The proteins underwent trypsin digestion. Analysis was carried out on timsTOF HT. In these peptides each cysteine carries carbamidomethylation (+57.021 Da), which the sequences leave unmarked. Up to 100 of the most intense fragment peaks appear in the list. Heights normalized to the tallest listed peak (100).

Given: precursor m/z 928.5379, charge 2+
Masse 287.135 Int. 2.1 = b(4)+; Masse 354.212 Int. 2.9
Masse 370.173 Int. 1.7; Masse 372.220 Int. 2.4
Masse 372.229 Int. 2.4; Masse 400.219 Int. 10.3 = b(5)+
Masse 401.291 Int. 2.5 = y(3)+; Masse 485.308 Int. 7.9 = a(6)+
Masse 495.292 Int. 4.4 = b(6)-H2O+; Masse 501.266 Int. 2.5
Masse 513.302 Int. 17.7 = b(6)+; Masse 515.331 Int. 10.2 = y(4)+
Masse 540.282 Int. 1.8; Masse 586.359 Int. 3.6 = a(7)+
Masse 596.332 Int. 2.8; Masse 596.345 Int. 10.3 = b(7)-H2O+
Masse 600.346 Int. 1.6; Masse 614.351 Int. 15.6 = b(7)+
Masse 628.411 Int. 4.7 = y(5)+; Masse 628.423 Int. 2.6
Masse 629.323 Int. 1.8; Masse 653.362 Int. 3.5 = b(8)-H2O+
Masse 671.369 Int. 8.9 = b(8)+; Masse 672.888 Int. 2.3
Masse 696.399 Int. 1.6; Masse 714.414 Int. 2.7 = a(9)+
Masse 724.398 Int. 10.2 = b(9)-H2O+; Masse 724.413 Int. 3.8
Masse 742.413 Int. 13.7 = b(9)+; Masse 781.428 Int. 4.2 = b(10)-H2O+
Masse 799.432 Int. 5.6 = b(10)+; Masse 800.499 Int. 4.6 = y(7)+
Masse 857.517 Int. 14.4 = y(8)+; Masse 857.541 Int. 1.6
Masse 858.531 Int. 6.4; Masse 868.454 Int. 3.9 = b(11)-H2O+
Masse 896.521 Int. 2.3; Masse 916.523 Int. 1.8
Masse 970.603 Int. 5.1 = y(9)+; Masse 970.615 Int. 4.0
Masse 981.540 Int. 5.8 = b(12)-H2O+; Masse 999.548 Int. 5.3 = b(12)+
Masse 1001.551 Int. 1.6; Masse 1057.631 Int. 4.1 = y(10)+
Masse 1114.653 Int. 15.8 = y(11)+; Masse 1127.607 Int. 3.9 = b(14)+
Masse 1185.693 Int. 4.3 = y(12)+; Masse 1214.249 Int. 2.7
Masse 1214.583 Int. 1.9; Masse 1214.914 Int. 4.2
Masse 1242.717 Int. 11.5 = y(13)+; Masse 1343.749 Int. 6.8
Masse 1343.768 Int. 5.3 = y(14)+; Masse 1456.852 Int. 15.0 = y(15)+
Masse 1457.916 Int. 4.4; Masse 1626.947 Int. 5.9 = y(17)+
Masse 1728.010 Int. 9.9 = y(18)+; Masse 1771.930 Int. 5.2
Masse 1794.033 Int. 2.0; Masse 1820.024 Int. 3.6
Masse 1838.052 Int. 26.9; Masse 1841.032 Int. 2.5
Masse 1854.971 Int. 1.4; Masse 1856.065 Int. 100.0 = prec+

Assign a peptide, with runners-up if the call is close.
GATGLLTGAGSLGATINLIR
Estimated confidence: confident, 99%

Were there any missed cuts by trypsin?
It has none.

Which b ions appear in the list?
b4, b5, b6, b7, b8, b9, b10, b12 and b14.